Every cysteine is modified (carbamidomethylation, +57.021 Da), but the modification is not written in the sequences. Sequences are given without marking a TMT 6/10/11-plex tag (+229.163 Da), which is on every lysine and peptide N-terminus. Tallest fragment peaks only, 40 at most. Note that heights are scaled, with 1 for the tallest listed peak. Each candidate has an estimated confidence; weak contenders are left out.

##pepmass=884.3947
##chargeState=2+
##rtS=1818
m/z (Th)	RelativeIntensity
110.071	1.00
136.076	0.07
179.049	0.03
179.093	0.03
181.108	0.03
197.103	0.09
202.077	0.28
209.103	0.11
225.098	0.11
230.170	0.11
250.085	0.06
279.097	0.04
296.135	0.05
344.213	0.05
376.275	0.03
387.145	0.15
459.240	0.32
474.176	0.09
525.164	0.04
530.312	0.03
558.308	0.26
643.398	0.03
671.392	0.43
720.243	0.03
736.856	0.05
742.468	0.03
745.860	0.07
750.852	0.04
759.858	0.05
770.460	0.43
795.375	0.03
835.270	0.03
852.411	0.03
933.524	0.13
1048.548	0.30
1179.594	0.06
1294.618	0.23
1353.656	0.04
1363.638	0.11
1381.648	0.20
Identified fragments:
mz,ion
179.049,y1
250.085,y2
387.145,y3
474.176,y4
720.243,y6
835.270,y7
344.213,b1
459.240,b2
558.308,b3
671.392,b4
770.460,b5
933.524,b6
1048.548,b7
1179.594,b8
1294.618,b9
1381.648,b10
759.858,b11²⁺
795.375,b12²⁺
1363.638,b10-H2O
750.852,b11-H2O²⁺
530.312,a3
643.398,a4
742.468,a5
1353.656,a10
181.108,HA-CO internal
197.103,SH-CO internal
209.103,HA internal
225.098,SH internal
279.097,YD internal
296.135,SHA internal
525.164,YDMD internal
110.071,immonium H
136.076,immonium Y
230.170,tag ion
Proposed sequence: NDVIVYDMDSHAC
Chance of being right: 0.99
Precursor mass error: -3.3 ppm | Intensity explained: 91% | Bonds covered: 12 of 12 | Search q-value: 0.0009 | Observed mass: 1766.775 Da | Residues whose order the peaks leave open: none

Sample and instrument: Source species: Chryseobacterium sp. P567. Recorded for this sample: strain: WX1; material: cells; time: 24 h; medium: doxycycline degradation medium. Protease: trypsin. How were the spectra acquired? On Orbitrap Exploris 480, using HCD.